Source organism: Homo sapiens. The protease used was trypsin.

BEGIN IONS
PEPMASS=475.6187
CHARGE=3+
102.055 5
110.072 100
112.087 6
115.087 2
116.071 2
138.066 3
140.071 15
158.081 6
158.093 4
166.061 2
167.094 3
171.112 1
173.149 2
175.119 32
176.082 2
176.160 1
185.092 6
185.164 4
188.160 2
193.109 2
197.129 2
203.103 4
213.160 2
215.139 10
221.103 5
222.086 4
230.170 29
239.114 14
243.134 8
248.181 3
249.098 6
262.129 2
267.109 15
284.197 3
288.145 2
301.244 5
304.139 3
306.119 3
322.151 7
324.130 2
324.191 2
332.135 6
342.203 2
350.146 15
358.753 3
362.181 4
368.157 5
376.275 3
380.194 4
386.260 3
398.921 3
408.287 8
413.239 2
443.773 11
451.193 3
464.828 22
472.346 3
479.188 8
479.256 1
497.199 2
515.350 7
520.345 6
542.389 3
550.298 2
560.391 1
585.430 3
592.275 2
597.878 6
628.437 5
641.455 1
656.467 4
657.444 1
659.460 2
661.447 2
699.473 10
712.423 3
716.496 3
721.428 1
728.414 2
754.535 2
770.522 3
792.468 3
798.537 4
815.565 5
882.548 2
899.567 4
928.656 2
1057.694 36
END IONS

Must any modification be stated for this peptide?
Yes, as follows: a TMT 6/10/11-plex tag on K9.

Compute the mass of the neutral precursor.
First m/z − 1.00728, then × 3: 1423.834 Da.

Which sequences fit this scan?
  ETHEIVALK(+229.16)R (confidence 99%)

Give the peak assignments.
102.06 is a1 | 110.07 is immonium H | 112.09 is immonium R-NH3 | 158.09 is y1-NH3 | 171.11 is internal-VA | 175.12 is y1 | 185.16 is internal-IV-CO | 203.10 is a2 | 213.16 is internal-IV | 215.14 is internal-EI-CO | 221.10 is internal-TH-H2O | 230.17 is whole tag | 239.11 is internal-TH | 243.13 is internal-EI | 249.10 is internal-HE-H2O | 267.11 is internal-HE | 284.20 is internal-IVA | 324.19 is internal-EIV-H2O | 342.20 is internal-EIV | 350.15 is b3-H2O | 358.75 is y4^2+ | 362.18 is internal-HEI-H2O | 368.16 is b3 | 380.19 is internal-HEI | 398.92 is y8^3+ | 408.29 is y5^2+ | 413.24 is internal-EIVA | 464.83 is y6^2+ | 479.19 is b4-H2O | 497.20 is b4 | 515.35 is y2-NH3 | 520.35 is y7-H2O^2+ | 542.39 is internal-ALK(+229.16) | 592.28 is b5-H2O | 597.88 is y8^2+ | 628.44 is y3-NH3 | 641.46 is internal-VALK(+229.16) | 699.47 is y4-NH3 | 716.50 is y4 | 798.54 is y5-NH3 | 815.57 is y5 | 928.66 is y6 | 1057.69 is y7